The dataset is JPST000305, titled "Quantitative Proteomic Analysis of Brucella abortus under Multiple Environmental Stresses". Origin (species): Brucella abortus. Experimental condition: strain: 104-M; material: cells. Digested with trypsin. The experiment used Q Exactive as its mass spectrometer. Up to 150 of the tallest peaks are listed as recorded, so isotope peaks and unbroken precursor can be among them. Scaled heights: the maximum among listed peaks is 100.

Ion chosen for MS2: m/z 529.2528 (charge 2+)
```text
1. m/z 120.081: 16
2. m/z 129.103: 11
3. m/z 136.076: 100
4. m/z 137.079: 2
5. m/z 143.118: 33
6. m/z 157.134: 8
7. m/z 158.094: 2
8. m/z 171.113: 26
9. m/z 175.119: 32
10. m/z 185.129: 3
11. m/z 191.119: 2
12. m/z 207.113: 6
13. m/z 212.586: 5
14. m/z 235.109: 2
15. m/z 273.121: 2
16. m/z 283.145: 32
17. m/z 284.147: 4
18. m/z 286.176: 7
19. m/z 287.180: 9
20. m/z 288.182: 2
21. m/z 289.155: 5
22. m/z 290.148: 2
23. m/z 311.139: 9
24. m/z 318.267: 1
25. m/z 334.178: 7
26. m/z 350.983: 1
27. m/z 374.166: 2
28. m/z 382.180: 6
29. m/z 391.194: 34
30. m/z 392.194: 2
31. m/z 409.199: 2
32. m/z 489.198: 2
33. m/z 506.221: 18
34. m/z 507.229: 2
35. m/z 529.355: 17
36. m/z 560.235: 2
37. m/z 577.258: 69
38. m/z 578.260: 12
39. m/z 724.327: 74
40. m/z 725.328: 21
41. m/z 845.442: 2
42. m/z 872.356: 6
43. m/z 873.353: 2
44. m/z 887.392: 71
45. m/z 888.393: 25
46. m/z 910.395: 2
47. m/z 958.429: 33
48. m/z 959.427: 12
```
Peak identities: 175.119 -> y1 | 290.148 -> y2 | 391.194 -> y3 | 506.221 -> y4 | 577.258 -> y5 | 724.327 -> y6 | 887.392 -> y7 | 958.429 -> y8 | 171.113 -> b2 | 334.178 -> b3 | 158.094 -> y1-17 | 273.121 -> y2-17 | 374.166 -> y3-17 | 489.198 -> y4-17 | 560.235 -> y5-17 | 143.118 -> a2 | 207.113 -> int. AY-28 | 235.109 -> int. AY | 283.145 -> int. YF-28 | 311.139 -> int. YF | 382.180 -> int. AYF | 120.081 -> immonium F | 136.076 -> immonium Y | 137.079 -> immonium Y+i | 284.147 -> int. YF-28+i | 392.194 -> y3+i | 578.260 -> y5+i | 725.328 -> y6+i | 888.393 -> y7+i | 959.427 -> y8+i
Top candidate: VAYFADTDR
Chance of being right: 0.99
Not ruled out: none
Modifications: none
Formula: C47H68N12O16
Precursor mass error: +3.2 ppm
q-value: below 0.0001
Taxon: Brucella abortus
Precursor neutral mass: 1056.491 Da
Stretches of unproven order: none